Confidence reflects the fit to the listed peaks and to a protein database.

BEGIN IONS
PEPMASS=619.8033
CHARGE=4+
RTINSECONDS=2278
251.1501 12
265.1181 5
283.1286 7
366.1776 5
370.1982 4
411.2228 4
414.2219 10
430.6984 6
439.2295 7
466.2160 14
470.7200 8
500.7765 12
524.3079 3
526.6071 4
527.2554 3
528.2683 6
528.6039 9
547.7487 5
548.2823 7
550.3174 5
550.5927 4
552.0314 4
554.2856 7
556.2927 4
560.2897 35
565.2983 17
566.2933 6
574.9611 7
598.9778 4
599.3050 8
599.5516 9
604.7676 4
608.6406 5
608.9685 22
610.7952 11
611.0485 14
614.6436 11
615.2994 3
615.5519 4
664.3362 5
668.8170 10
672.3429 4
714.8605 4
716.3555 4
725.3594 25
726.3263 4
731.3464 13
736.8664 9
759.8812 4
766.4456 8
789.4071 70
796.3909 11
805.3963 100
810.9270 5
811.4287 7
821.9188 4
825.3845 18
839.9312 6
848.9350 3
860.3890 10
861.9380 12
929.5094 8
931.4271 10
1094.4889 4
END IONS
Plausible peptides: {"RLGEAAGATPTPLDADSRDRM[+15.9949]M[+15.9949]L": "60%"}
Measured neutral mass: 2475.184 Da
Matched peaks: {"y7^2": 470.7200, "y14^2": 825.3845, "y14^3": 550.5927, "b9^2": 414.2219, "y4-NH3^2": 283.1286, "y6-CH4SO": 789.4071, "y17-NH3^2": 931.4271, "b4-NH3": 439.2295, "b16-H2O^2": 759.8812, "precursor-H2O^4": 615.2994, "precursor-NH3^4": 615.5519}

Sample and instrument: In terms of species, the sample is from Chlamydomonas reinhardtii. The sample: run type: fraction series; strain: UTEX 90; material: whole-cell native extract; treatment: DSSO crosslinking (0.5 mM, 1 hour); extract: size exclusion chromatography fraction of native extract; fraction: SEC fraction 15. Cleavage enzyme: chymotrypsin. The instrument was Orbitrap Fusion Lumos, and the fragmentation method was CID.